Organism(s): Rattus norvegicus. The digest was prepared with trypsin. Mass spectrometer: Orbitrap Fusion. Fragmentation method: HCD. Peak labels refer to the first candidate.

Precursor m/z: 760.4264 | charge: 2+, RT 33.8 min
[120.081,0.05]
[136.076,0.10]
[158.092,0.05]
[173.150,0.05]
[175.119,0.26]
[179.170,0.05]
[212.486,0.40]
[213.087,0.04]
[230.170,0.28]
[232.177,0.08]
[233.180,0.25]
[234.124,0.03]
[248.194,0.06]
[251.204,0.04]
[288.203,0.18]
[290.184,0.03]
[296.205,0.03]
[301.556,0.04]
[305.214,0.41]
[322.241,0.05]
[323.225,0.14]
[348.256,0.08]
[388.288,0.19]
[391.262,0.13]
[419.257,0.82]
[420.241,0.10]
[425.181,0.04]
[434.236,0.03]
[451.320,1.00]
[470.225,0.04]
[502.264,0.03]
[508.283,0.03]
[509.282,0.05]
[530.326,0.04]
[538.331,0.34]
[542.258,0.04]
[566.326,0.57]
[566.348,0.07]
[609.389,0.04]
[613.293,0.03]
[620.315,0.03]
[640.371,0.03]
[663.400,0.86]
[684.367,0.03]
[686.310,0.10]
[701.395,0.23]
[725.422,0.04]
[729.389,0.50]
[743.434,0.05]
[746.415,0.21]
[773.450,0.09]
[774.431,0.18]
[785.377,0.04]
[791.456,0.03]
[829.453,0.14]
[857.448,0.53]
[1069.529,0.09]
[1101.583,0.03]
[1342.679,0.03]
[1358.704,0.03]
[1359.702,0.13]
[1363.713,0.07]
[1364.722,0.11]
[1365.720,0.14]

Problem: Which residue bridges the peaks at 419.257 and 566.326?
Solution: The distance between the peaks is 147.069, which fits the residue mass of phenylalanine (F), 147.068.

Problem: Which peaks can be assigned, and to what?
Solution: 451.320 [y1], 663.400 [y3], 419.257 [b1], 566.326 [b2], 857.448 [b4], 729.389 [b3], 305.214 [cleaved tag], 538.331 [a2], 701.395 [a3], 774.431 [y4-NH3], 829.453 [a4], 391.262 [a1], 136.076 [imm. Y], 1069.529 [b6], 773.450 [y4-H2O], 566.348 [y2], 120.081 [imm. F], 213.087 [internal-PD], 791.456 [y4], 1101.583 [y6]

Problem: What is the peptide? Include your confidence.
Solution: (tmtpro)-NFYQPDK(tmtpro) 0.99

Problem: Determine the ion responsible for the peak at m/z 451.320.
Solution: m/z 451.320 is due to y1, that is, the last residue (K), charge 1+.